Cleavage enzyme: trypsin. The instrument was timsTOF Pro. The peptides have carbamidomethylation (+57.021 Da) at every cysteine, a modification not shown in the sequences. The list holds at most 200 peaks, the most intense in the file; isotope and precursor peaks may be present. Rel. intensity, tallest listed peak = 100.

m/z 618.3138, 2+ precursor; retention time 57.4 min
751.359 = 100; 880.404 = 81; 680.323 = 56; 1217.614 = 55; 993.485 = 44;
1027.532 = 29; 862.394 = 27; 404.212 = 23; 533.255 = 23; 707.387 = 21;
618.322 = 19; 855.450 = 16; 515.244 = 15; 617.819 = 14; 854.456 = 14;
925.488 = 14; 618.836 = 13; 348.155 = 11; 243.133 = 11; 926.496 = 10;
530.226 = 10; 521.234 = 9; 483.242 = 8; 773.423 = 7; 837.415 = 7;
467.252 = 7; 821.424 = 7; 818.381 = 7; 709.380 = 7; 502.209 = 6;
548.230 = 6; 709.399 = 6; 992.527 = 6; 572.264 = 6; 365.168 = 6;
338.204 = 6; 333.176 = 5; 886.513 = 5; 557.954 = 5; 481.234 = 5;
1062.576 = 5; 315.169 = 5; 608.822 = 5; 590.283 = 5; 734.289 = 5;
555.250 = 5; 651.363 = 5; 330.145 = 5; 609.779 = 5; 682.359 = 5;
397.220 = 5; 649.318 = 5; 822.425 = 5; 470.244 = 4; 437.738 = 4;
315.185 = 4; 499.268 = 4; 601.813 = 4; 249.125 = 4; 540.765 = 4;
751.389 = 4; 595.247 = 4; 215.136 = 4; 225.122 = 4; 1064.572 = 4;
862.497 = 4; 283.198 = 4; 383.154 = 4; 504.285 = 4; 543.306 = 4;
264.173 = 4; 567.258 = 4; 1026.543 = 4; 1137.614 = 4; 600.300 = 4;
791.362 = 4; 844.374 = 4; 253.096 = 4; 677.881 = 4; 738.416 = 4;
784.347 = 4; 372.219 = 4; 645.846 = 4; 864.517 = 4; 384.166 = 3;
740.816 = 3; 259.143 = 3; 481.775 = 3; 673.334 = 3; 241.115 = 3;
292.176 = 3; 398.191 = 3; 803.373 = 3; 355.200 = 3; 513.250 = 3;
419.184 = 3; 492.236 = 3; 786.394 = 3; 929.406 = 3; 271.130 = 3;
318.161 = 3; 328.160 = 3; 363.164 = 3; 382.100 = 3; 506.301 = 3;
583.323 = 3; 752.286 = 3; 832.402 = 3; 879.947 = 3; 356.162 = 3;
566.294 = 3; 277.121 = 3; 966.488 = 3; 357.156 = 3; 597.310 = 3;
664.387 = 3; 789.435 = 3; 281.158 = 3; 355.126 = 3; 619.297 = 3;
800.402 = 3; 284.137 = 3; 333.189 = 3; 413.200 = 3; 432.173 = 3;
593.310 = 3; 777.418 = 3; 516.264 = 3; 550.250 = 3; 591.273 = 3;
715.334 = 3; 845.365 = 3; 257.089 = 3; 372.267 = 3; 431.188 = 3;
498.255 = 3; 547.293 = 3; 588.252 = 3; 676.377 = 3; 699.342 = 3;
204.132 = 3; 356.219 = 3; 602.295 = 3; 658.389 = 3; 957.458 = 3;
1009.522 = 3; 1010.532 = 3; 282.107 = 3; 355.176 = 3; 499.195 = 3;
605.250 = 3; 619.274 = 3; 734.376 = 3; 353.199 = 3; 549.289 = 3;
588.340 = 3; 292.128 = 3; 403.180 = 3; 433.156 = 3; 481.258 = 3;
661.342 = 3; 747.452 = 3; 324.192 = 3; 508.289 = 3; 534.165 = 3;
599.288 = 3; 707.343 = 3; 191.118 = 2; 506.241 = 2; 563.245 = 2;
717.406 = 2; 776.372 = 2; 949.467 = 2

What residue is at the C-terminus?
The residue is lysine (K).

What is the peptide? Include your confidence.
ELLEAFEAEGK
Reliability: firm, 99%
Alternatives: none in contention

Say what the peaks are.
  751.36 y7
  880.40 y8
  680.32 y6
  993.49 y9
  862.39 y8-H2O
  404.21 y4
  533.26 y5
  515.24 y5-H2O
  348.16 internal EAF
  243.13 b2
  467.25 b4-H2O
  338.20 b3-H2O
  333.18 y3
  330.15 internal EAF-H2O
  215.14 a2
  225.12 b2-H2O
  832.40 b7
  204.13 y2
  356.22 b3